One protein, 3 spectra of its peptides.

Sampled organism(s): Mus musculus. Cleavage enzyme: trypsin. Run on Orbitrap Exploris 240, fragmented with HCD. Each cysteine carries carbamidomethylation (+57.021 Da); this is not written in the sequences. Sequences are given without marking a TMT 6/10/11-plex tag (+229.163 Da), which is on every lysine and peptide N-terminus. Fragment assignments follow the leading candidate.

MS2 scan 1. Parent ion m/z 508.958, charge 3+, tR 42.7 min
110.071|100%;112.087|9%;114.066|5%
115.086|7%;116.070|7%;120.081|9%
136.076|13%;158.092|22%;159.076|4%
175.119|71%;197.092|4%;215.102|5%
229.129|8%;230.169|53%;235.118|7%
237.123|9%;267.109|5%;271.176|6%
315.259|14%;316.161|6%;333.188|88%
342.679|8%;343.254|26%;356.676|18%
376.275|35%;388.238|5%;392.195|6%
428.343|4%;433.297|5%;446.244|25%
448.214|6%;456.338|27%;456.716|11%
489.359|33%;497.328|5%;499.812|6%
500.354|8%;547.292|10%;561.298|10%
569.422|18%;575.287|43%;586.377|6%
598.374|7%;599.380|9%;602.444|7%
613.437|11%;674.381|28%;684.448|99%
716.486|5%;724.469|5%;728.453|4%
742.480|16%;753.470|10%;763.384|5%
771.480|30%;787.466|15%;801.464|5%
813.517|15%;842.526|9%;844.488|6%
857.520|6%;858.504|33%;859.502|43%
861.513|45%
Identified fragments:
110.071: imm H
112.087: imm R-NH3
158.092: y1-NH3
175.119: y1
230.169: cleaved tag
271.176: y2-NH3
356.676: b4 2+
392.195: b5 2+
446.244: b2
456.716: b6 2+
500.354: y4
547.292: a3
575.287: b3
613.437: y5
724.469: y6-H2O
742.480: y6
813.517: y7
Hits:
  TDEHAELIVLR: confident, 99%

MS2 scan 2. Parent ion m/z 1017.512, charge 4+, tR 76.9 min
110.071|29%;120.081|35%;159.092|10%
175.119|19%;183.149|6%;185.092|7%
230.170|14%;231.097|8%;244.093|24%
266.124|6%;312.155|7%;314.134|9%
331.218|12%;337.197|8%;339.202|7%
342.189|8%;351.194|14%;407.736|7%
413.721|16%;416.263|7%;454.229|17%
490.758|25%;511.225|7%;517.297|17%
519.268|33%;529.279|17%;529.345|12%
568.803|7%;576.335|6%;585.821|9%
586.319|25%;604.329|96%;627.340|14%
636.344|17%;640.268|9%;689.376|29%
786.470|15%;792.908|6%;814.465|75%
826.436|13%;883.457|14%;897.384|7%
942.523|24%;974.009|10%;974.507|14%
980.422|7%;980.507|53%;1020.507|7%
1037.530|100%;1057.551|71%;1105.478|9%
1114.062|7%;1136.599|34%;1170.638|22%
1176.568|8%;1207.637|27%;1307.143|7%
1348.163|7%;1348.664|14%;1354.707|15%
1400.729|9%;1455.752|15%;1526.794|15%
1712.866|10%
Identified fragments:
110.071: imm H
120.081: imm F
159.092: imm W
175.119: y1
185.092: int. SP
230.170: cleaved tag
231.097: int. TE
244.093: int. QD
266.124: int. HQ
331.218: b1
339.202: int. PIQ
413.721: y6 2+
416.263: y3
454.229: int. PIQD
490.758: y8 2+
517.297: b2
519.268: y9 2+
529.345: y4
568.803: y10 2+
576.335: a3
586.319: b3-H2O
604.329: b3
689.376: y5
786.470: a5
814.465: b5
826.436: y6
883.457: y7
942.523: b6
980.507: y8
1020.507: y9-NH3
1037.530: y9
1057.551: b7
1136.599: y10
1170.638: b8
1176.568: y21 2+
1207.637: y11
1348.163: b22-H2O 2+
1348.664: b22-NH3 2+
1354.707: y12
1400.729: b10
1455.752: y13
1526.794: y14
1712.866: y15
Hits:
  TWSPIQDLTETTIGSTHQEWATFAVGPGHCLQLR: confident, 99%

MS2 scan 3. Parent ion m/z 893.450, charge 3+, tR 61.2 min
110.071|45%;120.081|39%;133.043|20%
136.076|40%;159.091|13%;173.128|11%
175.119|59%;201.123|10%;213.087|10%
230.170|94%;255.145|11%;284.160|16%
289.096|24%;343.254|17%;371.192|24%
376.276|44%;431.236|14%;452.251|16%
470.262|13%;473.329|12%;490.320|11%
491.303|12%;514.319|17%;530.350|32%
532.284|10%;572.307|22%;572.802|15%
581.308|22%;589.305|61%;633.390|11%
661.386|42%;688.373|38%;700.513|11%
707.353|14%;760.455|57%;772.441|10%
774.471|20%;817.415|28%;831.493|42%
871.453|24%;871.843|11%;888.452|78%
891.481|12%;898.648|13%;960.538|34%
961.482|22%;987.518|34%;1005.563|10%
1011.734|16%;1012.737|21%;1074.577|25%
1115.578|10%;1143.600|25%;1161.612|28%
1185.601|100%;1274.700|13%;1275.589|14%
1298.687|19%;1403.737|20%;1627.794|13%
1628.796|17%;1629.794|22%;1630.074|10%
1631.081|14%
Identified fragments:
120.081: imm F
133.043: imm C(cam)
173.128: int. SL-CO
175.119: y1
201.123: int. SL
230.170: cleaved tag
289.096: int. CQ
343.254: b1
431.236: y4
514.319: b3
532.284: y5
589.305: y6
633.390: a4
661.386: b4
688.373: y7
760.455: b5
817.415: y8
831.493: b6
888.452: y9
960.538: b7
987.518: y10
1074.577: b8
1115.578: y11
1143.600: b9-H2O
1161.612: b9
1274.700: b10
1403.737: b11
Hits:
  LGNFVAENSLECQVAEVGTGAQR: confident, 99%

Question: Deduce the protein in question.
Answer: Sialidase-2 (Neu2, Q9JMH3).

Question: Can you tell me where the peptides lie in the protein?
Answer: TDEHAELIVLR (45-55), TWSPIQDLTETTIGSTHQEWATFAVGPGHCLQLR (135-168), LGNFVAENSLECQVAEVGTGAQR (208-230).

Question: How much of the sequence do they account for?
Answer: 18%, that is 68 of 379 residues.